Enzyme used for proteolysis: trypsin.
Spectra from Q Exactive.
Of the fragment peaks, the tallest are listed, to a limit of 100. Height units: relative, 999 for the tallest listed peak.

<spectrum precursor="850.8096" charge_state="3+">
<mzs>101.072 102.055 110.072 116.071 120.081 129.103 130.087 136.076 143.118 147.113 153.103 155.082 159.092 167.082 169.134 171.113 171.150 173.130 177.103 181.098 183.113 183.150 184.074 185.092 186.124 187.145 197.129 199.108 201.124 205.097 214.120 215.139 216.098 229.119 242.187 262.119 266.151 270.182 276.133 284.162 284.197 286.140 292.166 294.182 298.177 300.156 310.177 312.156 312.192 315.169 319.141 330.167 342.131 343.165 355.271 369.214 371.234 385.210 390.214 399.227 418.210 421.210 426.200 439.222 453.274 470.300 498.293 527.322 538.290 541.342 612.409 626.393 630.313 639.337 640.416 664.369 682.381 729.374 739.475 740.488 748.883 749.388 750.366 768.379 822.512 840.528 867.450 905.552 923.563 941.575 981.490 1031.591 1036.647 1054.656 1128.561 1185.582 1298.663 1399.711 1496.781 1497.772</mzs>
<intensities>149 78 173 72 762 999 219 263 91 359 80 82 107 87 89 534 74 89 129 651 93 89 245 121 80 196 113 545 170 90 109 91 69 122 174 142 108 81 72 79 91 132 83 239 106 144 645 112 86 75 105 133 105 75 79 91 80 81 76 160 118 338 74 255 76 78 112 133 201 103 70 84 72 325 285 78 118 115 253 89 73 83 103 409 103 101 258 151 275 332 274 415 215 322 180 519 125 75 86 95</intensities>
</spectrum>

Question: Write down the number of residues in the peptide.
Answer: The peptide has 23 residues.

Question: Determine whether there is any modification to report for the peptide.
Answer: No, there is none to report.

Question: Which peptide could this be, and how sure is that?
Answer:
1) LKLGEVVTTIPTIGFNVETVEYK: 0.99

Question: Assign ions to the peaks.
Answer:
* 147.113 = y1 +K
* 310.177 = y2 +Y
* 439.222 = y3 +E
* 538.290 = y4 +V
* 639.337 = y5 +T
* 768.379 = y6 +E
* 867.450 = y7 +V
* 981.490 = y8 +N
* 1128.561 = y9 +F
* 1185.582 = y10 +G
* 1298.663 = y11 +I
* 1399.711 = y12 +T
* 1496.781 = y13 +P
* 748.883 = y13^2
* 242.187 = b2 +LK
* 355.271 = b3 +L
* 541.342 = b5 +GE
* 739.475 = b7 +VV
* 840.528 = b8 +T
* 941.575 = b9 +T
* 1054.656 = b10 +I
* 129.103 = y1-18
* 130.087 = y1-17
* 292.166 = y2-18
* 421.210 = y3-18
* 750.366 = y6-18
* 169.134 = b3-18^2
* 312.192 = b6-17^2
* 822.512 = b8-18
* 923.563 = b9-18
* 1036.647 = b10-18
* 143.118 = internal LG-28
* 171.113 = internal LG
* 173.130 = internal VT-28
* 177.103 = internal GF-28
* 181.098 = internal PT-18
* 183.113 = internal VT-18
* 186.124 = internal NV-28
* 187.145 = internal TI-28
* 197.129 = internal TI-18
* 199.108 = internal PT
* 201.124 = internal VT
* 205.097 = internal GF
* 214.120 = internal NV
* 215.139 = internal TI
* 229.119 = internal EV
* 262.119 = internal FN
* 286.140 = internal GEV
* 300.156 = internal LGE
* 312.156 = internal VET-18
* 319.141 = internal GFN
* 330.167 = internal VET
* 343.165 = internal NVE
* 369.214 = internal PTIG
* 385.210 = internal GEVV
* 399.227 = internal LGEV
* 418.210 = internal GFNV
* 102.055 = imm. E
* 120.081 = imm. F
* 136.076 = imm. Y
* 749.388 = y13^2 M+1
* 1497.772 = y13 M+1

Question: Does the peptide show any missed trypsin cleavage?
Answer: Cleavage did not occur after K2; the total is 1.

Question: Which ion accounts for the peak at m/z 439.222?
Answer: m/z 439.222 is labelled y3, which refers to the last 3 residues (EYK), charge 1+.

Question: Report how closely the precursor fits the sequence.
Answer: The m/z should be 850.8070 in theory, so the error is +3.0 ppm.

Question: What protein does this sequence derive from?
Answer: ADP-ribosylation factor (NCU08340, Q7RVM2), residues 40 to 62.